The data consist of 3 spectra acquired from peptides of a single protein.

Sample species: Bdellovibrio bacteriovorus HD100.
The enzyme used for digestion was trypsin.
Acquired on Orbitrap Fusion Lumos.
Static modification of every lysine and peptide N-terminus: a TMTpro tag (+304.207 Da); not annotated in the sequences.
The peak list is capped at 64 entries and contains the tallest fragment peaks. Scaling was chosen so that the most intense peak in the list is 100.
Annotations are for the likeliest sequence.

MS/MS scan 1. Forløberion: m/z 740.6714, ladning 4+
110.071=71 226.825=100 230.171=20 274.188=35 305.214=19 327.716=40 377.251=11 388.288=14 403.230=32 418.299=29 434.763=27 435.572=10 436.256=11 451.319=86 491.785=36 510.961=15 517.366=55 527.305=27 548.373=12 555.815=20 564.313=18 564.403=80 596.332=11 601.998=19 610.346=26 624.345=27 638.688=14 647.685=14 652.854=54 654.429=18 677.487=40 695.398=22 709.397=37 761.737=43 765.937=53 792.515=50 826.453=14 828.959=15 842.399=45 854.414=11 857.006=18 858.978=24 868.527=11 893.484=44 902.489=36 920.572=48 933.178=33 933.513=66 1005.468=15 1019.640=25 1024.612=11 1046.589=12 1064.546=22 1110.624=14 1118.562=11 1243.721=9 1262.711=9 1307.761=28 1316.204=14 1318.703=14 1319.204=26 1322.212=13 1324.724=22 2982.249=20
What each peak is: 110.071 -> imm(H); 305.214 -> cleaved tag; 327.716 -> b3^2; 377.251 -> b4^2; 418.299 -> b1; 434.763 -> b5^2; 435.572 -> b10^3; 451.319 -> y1; 491.785 -> b6^2; 510.961 -> b12^3; 517.366 -> b2; 527.305 -> b7^2; 555.815 -> b8^2; 564.403 -> y2; 601.998 -> b14^3; 624.345 -> b9^2; 647.685 -> b15^3; 652.854 -> b10^2; 654.429 -> b3; 677.487 -> y3; 709.397 -> b11^2; 761.737 -> b18^3; 765.937 -> b12^2; 792.515 -> y4; 857.006 -> y12^2; 858.978 -> b13^2; 868.527 -> b5; 893.484 -> b14-18^2; 902.489 -> b14^2; 920.572 -> y5; 1019.640 -> y6; 1046.589 -> y16^2; 1110.624 -> b8; 1243.721 -> y8
Top hit: IVHVDNAGHGLLWSHVQDILK
Confidence: very strong, 99%
Competing matches: nothing close

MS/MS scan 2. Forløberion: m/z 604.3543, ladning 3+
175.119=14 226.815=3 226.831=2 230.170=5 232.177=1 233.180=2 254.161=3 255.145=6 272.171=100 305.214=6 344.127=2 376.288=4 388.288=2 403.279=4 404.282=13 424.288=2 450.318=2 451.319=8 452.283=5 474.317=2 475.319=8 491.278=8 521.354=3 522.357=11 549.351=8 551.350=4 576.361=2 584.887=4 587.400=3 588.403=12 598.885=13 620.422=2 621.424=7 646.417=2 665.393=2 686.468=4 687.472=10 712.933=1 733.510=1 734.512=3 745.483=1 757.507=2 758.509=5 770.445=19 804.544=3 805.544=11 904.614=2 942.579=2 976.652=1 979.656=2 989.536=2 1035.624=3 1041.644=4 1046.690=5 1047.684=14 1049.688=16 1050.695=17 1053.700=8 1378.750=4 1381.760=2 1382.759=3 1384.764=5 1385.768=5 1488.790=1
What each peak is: 175.119 -> y1; 254.161 -> y2-18; 255.145 -> y2-17; 272.171 -> y2; 305.214 -> cleaved tag; 344.127 -> internal PMD; 424.288 -> a1; 452.283 -> b1; 549.351 -> b4^2; 551.350 -> b2; 598.885 -> b5^2; 646.417 -> internal VNK; 665.393 -> b3; 712.933 -> b7^2; 745.483 -> internal VNKV; 770.445 -> b8^2
Top hit: FVNKVPMDPR
Confidence: very strong, 99%
Competing matches: nothing close

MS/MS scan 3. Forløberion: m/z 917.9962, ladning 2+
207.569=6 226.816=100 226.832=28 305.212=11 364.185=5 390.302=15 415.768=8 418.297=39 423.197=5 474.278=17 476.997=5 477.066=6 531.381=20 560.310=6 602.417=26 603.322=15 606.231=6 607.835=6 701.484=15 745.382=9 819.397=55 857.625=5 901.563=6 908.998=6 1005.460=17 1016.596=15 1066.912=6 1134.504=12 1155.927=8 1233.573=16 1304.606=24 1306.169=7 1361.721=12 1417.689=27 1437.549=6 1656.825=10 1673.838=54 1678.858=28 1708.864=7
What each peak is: 305.212 -> cleaved tag; 390.302 -> a1; 418.297 -> b1; 474.278 -> y3; 531.381 -> b2; 602.417 -> b3; 603.322 -> y4; 701.484 -> b4; 819.397 -> y6; 901.563 -> b6; 1005.460 -> y8; 1016.596 -> b7; 1134.504 -> y9; 1233.573 -> y10; 1304.606 -> y11; 1417.689 -> y12
Top hit: LLAVEADSEEWIR
Confidence: very strong, 99%
Competing matches: nothing close

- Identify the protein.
  AMP-ligase (Bd3151, Q6MIK4).

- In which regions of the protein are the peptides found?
  LLAVEADSEEWIR (31-43), IVHVDNAGHGLLWSHVQDILK (202-222), FVNKVPMDPR (774-783).

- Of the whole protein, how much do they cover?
  44 of 805 residues; coverage 5%.